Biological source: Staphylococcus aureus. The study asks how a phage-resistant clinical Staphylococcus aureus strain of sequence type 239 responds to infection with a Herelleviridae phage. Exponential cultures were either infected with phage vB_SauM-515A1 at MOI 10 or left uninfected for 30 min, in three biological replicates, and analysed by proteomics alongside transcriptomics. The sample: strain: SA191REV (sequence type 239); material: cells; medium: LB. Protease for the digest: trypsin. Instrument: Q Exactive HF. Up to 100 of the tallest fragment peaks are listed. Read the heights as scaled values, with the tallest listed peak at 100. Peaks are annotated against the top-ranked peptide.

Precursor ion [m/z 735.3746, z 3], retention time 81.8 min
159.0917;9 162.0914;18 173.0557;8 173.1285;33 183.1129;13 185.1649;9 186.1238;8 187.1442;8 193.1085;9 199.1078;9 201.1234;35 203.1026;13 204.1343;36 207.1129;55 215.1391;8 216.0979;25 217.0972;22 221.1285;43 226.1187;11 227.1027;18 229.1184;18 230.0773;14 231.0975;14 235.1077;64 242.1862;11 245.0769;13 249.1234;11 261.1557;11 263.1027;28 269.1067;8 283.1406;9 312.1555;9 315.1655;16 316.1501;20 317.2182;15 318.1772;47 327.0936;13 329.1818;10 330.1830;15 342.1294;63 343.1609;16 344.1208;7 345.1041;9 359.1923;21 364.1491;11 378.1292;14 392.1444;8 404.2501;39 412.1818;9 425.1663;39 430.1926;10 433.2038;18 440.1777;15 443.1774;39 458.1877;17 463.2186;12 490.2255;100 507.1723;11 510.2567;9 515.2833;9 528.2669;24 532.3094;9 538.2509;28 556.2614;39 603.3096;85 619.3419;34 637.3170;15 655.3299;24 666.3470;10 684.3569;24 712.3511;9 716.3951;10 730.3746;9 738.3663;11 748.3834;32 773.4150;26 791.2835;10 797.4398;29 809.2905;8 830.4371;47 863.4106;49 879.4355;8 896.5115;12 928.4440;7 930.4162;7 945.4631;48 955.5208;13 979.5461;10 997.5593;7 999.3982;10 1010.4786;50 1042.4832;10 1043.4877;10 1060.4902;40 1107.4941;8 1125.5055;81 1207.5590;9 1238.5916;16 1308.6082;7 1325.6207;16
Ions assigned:
mz,ion
230.08,int N(deam)GG
242.19,b2+
261.16,y2+
318.18,y3+
342.13,int PED
343.16,int N(deam)GGI
344.12,int GDGN
345.10,int DN(deam)GG
364.15,int TFD
378.13,int FDN(deam)
433.20,y4+
443.18,int PEDT
463.22,int VTFD
490.23,y5+
556.26,int PEDTI
603.31,y6+
655.33,int PEDTIV
666.35,b6-H2O+
684.36,b6+
716.40,y7+
773.42,y8+
797.44,b7+
830.44,y9+
896.51,b8+
928.44,y10-NH3+
945.46,y10+
979.55,b9-H2O+
997.56,b9+
1042.48,y11-H2O+
1043.49,y11-H2O+ 13C
1060.49,y11+
1207.56,y12+
1308.61,y13+
Proposed peptide: LKPEDTIVTFDN(deam)GGIIGDGNK (99%)
Calculated monoisotopic mass: 2203.1008 Da | Precursor mass error: +0.5 ppm | Intensity explained: 39% | Backbone bonds with an ion: 15 of 20 | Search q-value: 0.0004